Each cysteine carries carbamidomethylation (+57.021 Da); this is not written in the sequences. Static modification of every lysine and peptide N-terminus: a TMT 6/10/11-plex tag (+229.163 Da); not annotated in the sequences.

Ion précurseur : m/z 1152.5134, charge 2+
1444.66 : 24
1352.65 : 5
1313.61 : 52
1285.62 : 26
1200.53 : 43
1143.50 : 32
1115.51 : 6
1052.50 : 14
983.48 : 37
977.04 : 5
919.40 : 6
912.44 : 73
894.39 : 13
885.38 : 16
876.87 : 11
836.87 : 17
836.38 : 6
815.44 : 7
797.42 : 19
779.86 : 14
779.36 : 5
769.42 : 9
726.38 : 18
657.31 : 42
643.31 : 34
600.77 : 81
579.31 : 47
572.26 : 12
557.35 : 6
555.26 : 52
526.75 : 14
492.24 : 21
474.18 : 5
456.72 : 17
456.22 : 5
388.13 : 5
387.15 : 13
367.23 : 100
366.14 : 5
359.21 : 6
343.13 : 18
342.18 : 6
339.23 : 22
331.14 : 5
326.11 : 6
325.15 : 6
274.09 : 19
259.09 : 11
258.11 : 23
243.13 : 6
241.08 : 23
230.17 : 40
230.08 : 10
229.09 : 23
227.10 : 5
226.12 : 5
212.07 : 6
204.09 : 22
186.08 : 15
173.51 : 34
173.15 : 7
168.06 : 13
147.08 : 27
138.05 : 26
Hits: {"HPDFADACGLMNNNIEEQ": "secure, 99%"}
Formula: C93[13C]4H147N26[15N]O34S2
Precursor error: -1.2 ppm
Explained intensity: 66%
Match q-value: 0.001
From protein: Dynamin-1-like protein (DNM1L, O00429)
Organism: Homo sapiens
Order not shown by the fragments: P2-D3, N14-E17
Fragment ions:
1444.66 : 24 b11
1352.65 : 5 ?
1313.61 : 52 b10
1285.62 : 26 a10
1200.53 : 43 b9
1143.50 : 32 b8
1115.51 : 6 a8
1052.50 : 14 ?
983.48 : 37 b7
977.04 : 5 ?
919.40 : 6 ?
912.44 : 73 b6
894.39 : 13 ?
885.38 : 16 b14-NH3 2+
876.87 : 11 ?
836.87 : 17 b13 2+
836.38 : 6 ?
815.44 : 7 ?
797.42 : 19 b5
779.86 : 14 b12 2+
779.36 : 5 ?
769.42 : 9 a5
726.38 : 18 b4
657.31 : 42 b10 2+
643.31 : 34 ?
600.77 : 81 b9 2+
579.31 : 47 b3
572.26 : 12 ?
557.35 : 6 ?
555.26 : 52 ?
526.75 : 14 ?
492.24 : 21 ?
474.18 : 5 internal MNNN
456.72 : 17 ?
456.22 : 5 internal NNNI
388.13 : 5 y3-NH3
387.15 : 13 y3-H2O
367.23 : 100 b1
366.14 : 5 ?
359.21 : 6 ?
343.13 : 18 internal NNN
342.18 : 6 internal NNI
339.23 : 22 a1
331.14 : 5 internal CGL
326.11 : 6 ?
325.15 : 6 ?
274.09 : 19 ?
259.09 : 11 y2-NH3
258.11 : 23 y2-H2O
243.13 : 6 internal IE
241.08 : 23 ?
230.17 : 40 tag ion
230.08 : 10 ?
229.09 : 23 internal NN
227.10 : 5 ?
226.12 : 5 ?
212.07 : 6 ?
204.09 : 22 ?
186.08 : 15 ?
173.51 : 34 ?
173.15 : 7 ?
168.06 : 13 ?
147.08 : 27 y1
138.05 : 26 ?

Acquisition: The biological source of the sample is Homo sapiens. SDS lysis of frozen tumour tissue, pooling per subgroup, trypsin digestion, TMT 4-plex labelling, basic pH RP fractionation into 12 fractions, TiO2 phosphopeptide enrichment; nanoLC-MS/MS on Orbitrap Fusion/Velos, HCD, data-dependent. Sample conditions: material: pituitary tumour tissue; clinical group: non-functioning pituitary tumour; extract: TiO2 phosphopeptide enrichment; tmt channels: non-invasive/non-recurrent (126), invasive (127, 129), recurrent (130); fraction: bRPLC fraction 12. Protein digestion was performed with trypsin. Dissociation method: HCD.